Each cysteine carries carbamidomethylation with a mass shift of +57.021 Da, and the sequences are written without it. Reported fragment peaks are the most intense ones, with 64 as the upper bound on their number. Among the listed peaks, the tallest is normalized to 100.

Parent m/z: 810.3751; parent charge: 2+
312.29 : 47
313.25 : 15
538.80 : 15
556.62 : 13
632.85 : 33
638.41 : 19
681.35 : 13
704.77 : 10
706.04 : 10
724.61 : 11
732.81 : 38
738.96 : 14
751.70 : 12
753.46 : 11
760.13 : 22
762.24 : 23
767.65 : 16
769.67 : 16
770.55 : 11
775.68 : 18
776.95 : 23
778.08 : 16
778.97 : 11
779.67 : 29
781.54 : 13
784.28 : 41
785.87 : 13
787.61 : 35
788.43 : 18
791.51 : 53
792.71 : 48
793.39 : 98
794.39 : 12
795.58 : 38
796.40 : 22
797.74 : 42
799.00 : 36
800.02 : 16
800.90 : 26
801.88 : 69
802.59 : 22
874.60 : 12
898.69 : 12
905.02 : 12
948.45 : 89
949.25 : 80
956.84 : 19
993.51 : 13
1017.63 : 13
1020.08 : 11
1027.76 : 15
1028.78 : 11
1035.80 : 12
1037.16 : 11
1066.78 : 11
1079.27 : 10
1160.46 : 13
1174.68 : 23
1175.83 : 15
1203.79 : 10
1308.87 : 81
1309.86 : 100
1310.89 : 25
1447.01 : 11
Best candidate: SSSAIFENGGDKDHR, probability 0.90
Modifications: none; Theoretical neutral mass: 1618.7336 Da; Precursor mass error: +1.3 ppm; Bonds covered: 5 of 14; Species: Selaginella moellendorffii; Residues the ladder does not order: S1-I5, G9-D13, H14-R15
Annotated peaks: 312.29 = y(2) | 784.28 = y(7) | 898.69 = y(8) | 1027.76 = y(9) | 1028.78 = y(9) 13C | 1174.68 = y(10) | 1175.83 = y(10) 13C | 1308.87 = b(13)

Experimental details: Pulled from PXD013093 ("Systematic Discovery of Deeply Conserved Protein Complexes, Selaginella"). Species of origin: Selaginella moellendorffii. Conditions of this sample: run type: fraction series; material: green tissue; extract: native protein extract, size exclusion chromatography; fraction: SEC fraction 30. enzyme=trypsin. For these measurements the instrument was Orbitrap Fusion Lumos. Fragments were measured at unit resolution, so match them within 0.5 m/z.